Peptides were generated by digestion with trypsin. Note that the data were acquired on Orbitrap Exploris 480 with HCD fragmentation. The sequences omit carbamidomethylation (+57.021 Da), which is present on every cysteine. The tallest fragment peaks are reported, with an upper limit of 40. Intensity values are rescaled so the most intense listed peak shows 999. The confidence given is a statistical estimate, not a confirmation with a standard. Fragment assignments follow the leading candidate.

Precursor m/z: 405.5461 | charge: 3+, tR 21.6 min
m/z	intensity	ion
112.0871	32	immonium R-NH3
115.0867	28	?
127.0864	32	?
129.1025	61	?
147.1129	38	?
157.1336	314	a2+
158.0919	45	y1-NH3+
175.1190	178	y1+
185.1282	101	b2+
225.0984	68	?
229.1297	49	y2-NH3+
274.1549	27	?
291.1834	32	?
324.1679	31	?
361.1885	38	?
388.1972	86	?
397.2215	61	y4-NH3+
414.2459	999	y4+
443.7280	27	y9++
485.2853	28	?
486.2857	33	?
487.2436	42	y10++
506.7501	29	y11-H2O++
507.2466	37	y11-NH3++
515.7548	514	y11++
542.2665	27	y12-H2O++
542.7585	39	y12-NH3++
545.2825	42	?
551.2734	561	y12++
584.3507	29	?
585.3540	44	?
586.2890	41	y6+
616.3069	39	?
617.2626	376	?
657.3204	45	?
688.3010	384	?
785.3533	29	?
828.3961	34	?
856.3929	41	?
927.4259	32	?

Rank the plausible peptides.
LAGSSGRGDPAAR
Assignment confidence: high, 99%